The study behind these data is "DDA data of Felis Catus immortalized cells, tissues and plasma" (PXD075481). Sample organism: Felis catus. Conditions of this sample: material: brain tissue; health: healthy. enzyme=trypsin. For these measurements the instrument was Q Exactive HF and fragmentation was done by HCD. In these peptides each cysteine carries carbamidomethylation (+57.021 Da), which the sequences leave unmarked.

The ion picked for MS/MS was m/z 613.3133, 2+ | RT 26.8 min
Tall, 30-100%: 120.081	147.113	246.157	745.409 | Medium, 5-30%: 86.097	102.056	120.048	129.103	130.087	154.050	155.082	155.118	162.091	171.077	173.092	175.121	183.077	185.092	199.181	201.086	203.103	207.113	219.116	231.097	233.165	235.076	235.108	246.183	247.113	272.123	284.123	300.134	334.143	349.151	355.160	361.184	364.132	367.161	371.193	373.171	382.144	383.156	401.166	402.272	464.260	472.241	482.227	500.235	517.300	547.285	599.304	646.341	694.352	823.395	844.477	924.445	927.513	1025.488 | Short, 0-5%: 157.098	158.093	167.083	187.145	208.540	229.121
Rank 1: FSM[Oxidation]VVEDGVVK - very strong
Modified residues: oxidation on M3 | Formula: C54H88N12O18S | Cleavages seen: 8 of 10 | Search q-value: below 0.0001 | Protein: Peroxiredoxin-5 (A0ABI7YRC6) | Residues: 127-137 | Species: Felis catus | Precursor neutral mass: 1224.612 Da | Order taken from the database: F1-S2, G8-V9
Peak labels: immonium F at 120.081, y_7 at 745.409, y_1 at 147.113, y_2 at 246.183, y_4 at 402.272, a_2 at 207.113, y_8 at 844.477, y_6 at 646.341, y_1-H2O at 129.103, y_1-NH3 at 130.087, int(VEDG) at 401.166, b_3-H2O at 364.132, y_5 at 517.300, b_3 at 382.144, b_2 at 235.108, int(SM[Oxidation]V) at 334.143, int(DGV) at 272.123, y_9-CH4SO at 927.513, int(DGVV) at 371.193, immonium E at 102.056
Probably mixed in: EATTEFSVDAR [z=2] - y_1 at 175.121, b_2 at 201.086, y_2 at 246.157, y_3 at 361.184, y_5 at 547.285, y_6 at 694.352, y_7 at 823.395, y_8 at 924.445, y_9 at 1025.488